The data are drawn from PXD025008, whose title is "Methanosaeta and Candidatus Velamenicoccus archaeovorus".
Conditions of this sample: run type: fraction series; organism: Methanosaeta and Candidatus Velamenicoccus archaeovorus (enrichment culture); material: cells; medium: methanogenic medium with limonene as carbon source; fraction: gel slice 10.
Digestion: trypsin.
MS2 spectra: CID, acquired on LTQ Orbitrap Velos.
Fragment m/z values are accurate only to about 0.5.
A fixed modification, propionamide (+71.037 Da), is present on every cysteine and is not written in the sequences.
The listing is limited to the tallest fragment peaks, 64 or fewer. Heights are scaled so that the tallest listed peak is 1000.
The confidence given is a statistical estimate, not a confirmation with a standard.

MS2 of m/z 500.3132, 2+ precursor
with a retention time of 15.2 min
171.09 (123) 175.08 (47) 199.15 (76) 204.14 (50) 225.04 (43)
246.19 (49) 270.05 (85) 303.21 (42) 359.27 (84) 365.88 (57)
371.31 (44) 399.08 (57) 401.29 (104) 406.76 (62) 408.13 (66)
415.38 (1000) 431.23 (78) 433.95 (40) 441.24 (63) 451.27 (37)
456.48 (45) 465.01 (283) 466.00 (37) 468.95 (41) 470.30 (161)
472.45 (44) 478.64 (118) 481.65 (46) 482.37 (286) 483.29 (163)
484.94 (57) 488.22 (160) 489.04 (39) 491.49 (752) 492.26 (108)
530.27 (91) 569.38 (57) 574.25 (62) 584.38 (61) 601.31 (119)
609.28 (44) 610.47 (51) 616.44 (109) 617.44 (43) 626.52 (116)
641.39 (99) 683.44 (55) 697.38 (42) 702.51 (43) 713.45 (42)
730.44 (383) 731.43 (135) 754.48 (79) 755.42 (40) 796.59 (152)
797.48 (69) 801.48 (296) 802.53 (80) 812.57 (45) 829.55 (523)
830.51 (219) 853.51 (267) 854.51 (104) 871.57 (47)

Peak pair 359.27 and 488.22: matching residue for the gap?
Difference 128.95, in line with glutamate (E) (residue mass 129.04).

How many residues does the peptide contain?
It contains 9 residues.

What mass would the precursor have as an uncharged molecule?
998.612 Da, i.e. (m/z − 1.00728) × 2.

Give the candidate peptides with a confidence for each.
AVVNKELVK
P(correct): 0.99
Could also be: -

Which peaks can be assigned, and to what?
171.09 = b2 | 246.19 = y2 | 270.05 = b3 | 359.27 = y3 | 415.38 = y7^2 | 465.01 = y8^2 | 470.30 = y4-18 | 488.22 = y4 | 489.04 = y4 iso1 | 491.49 = prec-18^2 | 616.44 = y5 | 617.44 = y5 iso1 | 641.39 = b6 | 713.45 = y6-17 | 730.44 = y6 | 731.43 = y6 iso1 | 754.48 = b7 | 755.42 = b7 iso1 | 812.57 = y7-17 | 829.55 = y7 | 830.51 = y7 iso1 | 853.51 = b8 | 854.51 = b8 iso1

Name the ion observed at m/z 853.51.
m/z 853.51 is labelled b8, which refers to the first 8 residues (AVVNKELV), charge 1+.

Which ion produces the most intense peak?
What appears at m/z 415.38 is y7^2, namely the last 7 residues (VNKELVK), charge 2+.